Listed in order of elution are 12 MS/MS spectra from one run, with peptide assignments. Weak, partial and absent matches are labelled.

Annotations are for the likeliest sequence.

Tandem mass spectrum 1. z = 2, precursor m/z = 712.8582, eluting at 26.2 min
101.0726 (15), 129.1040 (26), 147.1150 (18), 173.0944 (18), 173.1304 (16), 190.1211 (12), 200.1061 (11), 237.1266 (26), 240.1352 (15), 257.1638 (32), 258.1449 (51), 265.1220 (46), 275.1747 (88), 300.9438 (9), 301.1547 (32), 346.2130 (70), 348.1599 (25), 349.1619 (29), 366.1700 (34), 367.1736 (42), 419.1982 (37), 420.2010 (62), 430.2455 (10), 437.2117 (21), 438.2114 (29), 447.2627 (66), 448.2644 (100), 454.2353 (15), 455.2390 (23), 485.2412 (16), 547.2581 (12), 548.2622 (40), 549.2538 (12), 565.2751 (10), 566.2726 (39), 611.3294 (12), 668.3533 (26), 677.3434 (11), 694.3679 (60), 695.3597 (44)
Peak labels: -
Candidate: unknown

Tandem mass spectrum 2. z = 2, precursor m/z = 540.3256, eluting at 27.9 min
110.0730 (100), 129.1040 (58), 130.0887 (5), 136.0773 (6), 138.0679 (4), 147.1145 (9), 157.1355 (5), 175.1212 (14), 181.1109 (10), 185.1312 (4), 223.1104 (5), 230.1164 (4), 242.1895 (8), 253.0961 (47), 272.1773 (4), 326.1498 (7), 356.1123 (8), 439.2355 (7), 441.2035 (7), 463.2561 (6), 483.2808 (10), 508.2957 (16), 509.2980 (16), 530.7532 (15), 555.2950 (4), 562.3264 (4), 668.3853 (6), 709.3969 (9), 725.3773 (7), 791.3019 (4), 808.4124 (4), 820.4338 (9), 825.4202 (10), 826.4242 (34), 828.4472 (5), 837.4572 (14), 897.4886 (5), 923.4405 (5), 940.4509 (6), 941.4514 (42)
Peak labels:
y(1)-H2O: 129.1040
y(1)-NH3: 130.0887
y(1): 147.1145
b(2): 242.1895
y(4): 463.2561
y(8)++: 483.2808
y(5): 562.3264
y(6): 709.3969
y(7)-NH3: 820.4338
y(7): 837.4572
Candidate: IKQFVSTQK via the M+1 peak
ID confidence: 90%

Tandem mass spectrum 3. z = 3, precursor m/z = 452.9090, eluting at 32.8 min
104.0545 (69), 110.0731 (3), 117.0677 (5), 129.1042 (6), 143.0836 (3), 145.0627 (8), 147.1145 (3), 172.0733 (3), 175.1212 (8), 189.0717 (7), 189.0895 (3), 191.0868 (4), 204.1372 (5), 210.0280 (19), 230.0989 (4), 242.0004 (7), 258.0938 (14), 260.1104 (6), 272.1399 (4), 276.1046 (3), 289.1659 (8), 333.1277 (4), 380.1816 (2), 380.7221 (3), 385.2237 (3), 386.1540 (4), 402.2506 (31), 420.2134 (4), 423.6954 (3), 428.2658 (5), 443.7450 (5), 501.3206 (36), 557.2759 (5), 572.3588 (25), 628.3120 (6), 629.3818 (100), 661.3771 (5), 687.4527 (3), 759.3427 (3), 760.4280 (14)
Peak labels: -
Candidate: not identified

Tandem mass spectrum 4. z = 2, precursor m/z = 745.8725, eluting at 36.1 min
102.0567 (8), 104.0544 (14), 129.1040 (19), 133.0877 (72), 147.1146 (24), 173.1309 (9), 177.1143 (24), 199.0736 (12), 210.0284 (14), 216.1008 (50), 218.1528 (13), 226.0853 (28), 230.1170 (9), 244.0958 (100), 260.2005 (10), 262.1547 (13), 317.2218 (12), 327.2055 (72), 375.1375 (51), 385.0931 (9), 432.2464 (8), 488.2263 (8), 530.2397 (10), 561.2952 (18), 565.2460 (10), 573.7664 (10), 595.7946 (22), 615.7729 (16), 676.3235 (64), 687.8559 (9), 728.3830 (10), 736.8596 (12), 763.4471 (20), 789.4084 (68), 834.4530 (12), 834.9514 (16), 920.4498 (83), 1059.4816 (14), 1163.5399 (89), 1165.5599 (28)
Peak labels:
Imm-E: 102.0567
Imm-M: 104.0544
y(1)-H2O: 129.1040
y(1): 147.1146
y(2): 260.2005
b(11)++: 615.7729
y(12)++: 687.8559
y(6): 728.3830
precursor-NH3++: 736.8596
Candidate: N[Deamidated]GGQKFEHEMAIK via the M+1 peak
ID confidence: 40%

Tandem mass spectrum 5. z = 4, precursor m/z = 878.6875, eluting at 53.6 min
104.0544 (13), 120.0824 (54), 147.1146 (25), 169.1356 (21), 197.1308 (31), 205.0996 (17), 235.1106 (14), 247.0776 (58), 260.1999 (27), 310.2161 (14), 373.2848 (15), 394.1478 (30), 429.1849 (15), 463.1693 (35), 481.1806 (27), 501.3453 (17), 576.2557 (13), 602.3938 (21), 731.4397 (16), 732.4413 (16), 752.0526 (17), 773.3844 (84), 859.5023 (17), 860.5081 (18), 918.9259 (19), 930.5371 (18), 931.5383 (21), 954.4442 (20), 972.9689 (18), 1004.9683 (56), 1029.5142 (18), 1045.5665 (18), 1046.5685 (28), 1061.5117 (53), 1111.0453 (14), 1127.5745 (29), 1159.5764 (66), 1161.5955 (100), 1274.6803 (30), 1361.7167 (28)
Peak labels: -
Candidate: unassigned

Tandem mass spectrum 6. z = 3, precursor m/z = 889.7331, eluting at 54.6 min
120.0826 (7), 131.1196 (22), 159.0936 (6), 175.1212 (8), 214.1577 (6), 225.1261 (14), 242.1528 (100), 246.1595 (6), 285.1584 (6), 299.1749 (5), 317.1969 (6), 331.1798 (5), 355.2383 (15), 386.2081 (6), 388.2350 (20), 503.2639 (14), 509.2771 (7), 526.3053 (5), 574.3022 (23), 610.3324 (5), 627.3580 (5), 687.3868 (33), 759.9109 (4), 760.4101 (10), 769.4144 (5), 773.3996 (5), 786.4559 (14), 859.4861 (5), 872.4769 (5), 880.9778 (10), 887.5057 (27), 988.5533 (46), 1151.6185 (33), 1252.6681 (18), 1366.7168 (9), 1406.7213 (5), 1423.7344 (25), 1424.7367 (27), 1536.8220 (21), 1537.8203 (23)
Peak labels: -
Candidate: no confident match

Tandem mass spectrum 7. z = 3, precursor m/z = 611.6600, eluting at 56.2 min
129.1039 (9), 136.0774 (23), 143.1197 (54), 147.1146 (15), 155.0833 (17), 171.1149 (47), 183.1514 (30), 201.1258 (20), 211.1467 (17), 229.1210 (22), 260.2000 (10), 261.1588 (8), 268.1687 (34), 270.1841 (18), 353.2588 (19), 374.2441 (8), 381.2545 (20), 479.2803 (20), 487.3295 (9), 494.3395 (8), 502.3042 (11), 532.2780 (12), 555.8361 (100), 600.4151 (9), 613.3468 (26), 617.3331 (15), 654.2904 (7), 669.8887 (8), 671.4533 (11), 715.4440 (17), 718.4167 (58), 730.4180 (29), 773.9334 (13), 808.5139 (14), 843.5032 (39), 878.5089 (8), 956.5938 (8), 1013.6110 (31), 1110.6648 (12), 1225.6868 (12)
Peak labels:
y(1)-H2O: 129.1039
Imm-Y: 136.0774
y(1): 147.1146
y(2): 260.2000
y(3): 374.2441
y(4): 487.3295
y(5): 600.4151
b(6): 654.2904
y(6): 715.4440
y(7): 878.5089
Candidate: N[Deamidated]SLSHNLSTYDLLNIK
ID confidence: 45%
Could also be: NSLSHN[Deamidated]LSTYDLLNIK 40%
Localization is not certain.

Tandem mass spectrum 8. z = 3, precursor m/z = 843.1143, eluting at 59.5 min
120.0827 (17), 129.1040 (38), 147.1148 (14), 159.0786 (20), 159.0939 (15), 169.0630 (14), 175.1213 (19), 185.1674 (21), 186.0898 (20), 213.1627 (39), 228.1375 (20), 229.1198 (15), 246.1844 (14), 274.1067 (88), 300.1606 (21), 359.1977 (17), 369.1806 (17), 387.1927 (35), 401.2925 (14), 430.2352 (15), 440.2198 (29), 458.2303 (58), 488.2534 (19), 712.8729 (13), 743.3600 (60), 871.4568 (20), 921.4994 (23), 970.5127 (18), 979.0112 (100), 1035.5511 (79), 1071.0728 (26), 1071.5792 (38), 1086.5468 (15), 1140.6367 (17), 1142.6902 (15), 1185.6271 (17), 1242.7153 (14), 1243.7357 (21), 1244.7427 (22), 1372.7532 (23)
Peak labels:
b(2): 159.0786
y(1): 175.1213
int(LV-CO): 185.1674
int(LV): 213.1627
int(DL): 229.1198
b(3): 274.1067
int(ADL): 300.1606
a(4): 359.1977
b(4)-H2O: 369.1806
b(4): 387.1927
a(5): 430.2352
b(5)-H2O: 440.2198
b(5): 458.2303
b(8): 743.3600
y(8): 871.4568
y(18)++: 921.4994
y(19)++: 979.0112
y(20)++: 1035.5511
y(21)++: 1071.0728
y(21)++ 13C: 1071.5792
y(11): 1140.6367
Candidate: SADLAIN[Deamidated]GADLIMTGLVKPGPEMGR
ID confidence: 90%

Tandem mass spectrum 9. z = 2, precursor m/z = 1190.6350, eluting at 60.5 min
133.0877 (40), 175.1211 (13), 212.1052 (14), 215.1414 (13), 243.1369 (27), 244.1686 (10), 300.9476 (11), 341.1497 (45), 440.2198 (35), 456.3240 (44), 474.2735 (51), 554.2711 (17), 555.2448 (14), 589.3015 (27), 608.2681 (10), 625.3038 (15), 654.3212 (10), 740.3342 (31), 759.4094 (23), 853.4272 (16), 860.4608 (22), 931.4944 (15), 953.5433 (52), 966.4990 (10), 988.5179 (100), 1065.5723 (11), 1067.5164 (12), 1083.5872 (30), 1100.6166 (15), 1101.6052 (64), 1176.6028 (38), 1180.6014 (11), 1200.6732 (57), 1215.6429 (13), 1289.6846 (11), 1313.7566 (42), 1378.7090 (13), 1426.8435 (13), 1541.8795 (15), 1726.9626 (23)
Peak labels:
y(1): 175.1211
int(PN): 212.1052
int(PNE): 341.1497
int(VPNE): 440.2198
y(4): 474.2735
b(5): 555.2448
y(5): 589.3015
int(PNEVNA): 625.3038
b(6): 654.3212
y(7): 759.4094
y(8): 860.4608
y(9): 931.4944
y(10): 988.5179
b(10): 1067.5164
y(21)++: 1083.5872
y(11): 1101.6052
b(11): 1180.6014
y(12): 1200.6732
y(13): 1313.7566
y(14): 1426.8435
y(15): 1541.8795
y(17): 1726.9626
Candidate: DVPNEVNADIIVIGATGLN[Deamidated]AVER
ID confidence: 99%

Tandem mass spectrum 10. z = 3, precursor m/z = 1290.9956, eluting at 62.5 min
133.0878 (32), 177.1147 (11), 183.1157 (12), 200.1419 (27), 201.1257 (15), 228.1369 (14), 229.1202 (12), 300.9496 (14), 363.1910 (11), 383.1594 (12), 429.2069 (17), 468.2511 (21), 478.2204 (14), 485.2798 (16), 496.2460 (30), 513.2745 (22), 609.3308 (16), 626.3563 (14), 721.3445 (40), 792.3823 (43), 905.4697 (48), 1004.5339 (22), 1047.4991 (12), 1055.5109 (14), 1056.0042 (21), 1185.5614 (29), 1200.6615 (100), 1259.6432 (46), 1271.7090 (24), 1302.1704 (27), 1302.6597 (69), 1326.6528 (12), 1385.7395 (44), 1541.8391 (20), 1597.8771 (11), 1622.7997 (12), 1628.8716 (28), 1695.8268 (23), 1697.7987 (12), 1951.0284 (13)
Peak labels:
int(IS-H2O): 183.1157
a(2): 200.1419
int(IS): 201.1257
b(2): 228.1369
int(LD): 229.1202
y(3): 363.1910
b(4)-NH3: 383.1594
y(4): 478.2204
a(5): 485.2798
b(5)-NH3: 496.2460
b(5): 513.2745
b(6)-NH3: 609.3308
b(6): 626.3563
y(7): 721.3445
y(8): 792.3823
y(9): 905.4697
y(10): 1004.5339
b(19)-H2O++: 1056.0042
y(12): 1200.6615
y(13): 1271.7090
b(25)-H2O++: 1326.6528
y(14): 1385.7395
y(16): 1541.8391
y(31)++: 1622.7997
y(17): 1628.8716
Candidate: QVDGIIFM[Oxidation]GNELDHEVVN[Deamidated]TISGVNAPVVLAGSVDSEK via the M+1 peak
ID confidence: 40%
Could also be: QVDGIIFM[Oxidation]GN[Deamidated]ELDHEVVNTISGVNAPVVLAGSVDSEK via the M+1 peak 40%; QVDGIIFM[Oxidation]GNELDHEVVNTISGVNAPVVLAGSVDSEK via the M+2 peak 10%
Either deamidation, or the instrument picked a heavier isotope.

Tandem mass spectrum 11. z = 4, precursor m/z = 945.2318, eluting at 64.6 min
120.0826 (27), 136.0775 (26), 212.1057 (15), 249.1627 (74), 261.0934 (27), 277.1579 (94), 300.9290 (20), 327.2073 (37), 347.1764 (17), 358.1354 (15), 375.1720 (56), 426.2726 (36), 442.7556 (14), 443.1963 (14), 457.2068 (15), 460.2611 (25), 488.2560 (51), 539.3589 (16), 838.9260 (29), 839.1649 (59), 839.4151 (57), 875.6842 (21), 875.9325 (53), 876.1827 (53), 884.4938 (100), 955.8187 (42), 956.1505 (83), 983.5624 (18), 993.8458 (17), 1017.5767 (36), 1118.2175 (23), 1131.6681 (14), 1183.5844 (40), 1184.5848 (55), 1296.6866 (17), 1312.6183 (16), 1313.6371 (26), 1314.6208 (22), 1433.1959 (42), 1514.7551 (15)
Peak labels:
Imm-F: 120.0826
Imm-Y: 136.0775
int(PGG): 212.1057
a(2): 249.1627
b(2): 277.1579
int(IM[Oxidation]N): 375.1720
y(7)++: 442.7556
int(YIPN): 488.2560
y(31)++++: 875.6842
y(31)++++ 13C: 875.9325
y(31)++++ 13C2: 876.1827
y(7): 884.4938
y(25)+++: 955.8187
y(25)+++ 13C: 956.1505
y(30)+++: 1118.2175
y(25)++: 1433.1959
Candidate: YIFPGGYIPNIAENIGHIM[Oxidation]NSSMQIDDVEPLRR via the M+2 peak
ID confidence: 25%
Could also be: YIFPGGYIPNIAENIGHIMNSSM[Oxidation]QIDDVEPLRR via the M+2 peak 15%
Localization is not certain.

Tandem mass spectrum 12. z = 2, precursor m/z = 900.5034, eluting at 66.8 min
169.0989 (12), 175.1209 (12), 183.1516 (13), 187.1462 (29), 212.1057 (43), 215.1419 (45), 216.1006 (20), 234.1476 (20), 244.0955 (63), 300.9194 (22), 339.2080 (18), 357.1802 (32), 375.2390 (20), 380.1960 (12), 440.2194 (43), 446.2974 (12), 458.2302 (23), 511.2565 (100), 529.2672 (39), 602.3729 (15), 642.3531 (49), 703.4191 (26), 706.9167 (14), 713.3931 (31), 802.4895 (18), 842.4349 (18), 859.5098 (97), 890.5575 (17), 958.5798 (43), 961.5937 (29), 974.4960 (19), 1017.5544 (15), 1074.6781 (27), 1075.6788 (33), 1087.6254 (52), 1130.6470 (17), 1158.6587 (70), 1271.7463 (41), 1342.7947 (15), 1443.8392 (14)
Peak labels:
y(1): 175.1209
int(LT-CO): 187.1462
int(LT): 215.1419
a(2): 216.1006
b(2): 244.0955
b(3): 357.1802
y(3): 375.2390
b(4)-H2O: 440.2194
b(4): 458.2302
b(5)-H2O: 511.2565
b(5): 529.2672
y(5): 602.3729
b(6): 642.3531
y(6): 703.4191
b(7): 713.3931
y(7): 802.4895
b(8): 842.4349
y(8): 859.5098
y(9): 958.5798
y(10): 1087.6254
y(11): 1158.6587
y(12): 1271.7463
y(13): 1342.7947
y(14): 1443.8392
Candidate: [Carbamidomethyl]-DALTALAEVGVTNLSLR
ID confidence: 70%

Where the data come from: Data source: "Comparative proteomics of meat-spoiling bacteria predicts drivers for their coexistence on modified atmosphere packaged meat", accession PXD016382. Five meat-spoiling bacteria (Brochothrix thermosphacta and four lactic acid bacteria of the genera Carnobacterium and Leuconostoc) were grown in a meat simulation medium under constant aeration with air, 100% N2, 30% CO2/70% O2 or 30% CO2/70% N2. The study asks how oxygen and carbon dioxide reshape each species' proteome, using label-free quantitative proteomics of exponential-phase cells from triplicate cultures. Digestion: trypsin. The fragmentation method was HCD, and the measurements were made on Q Exactive HF-X.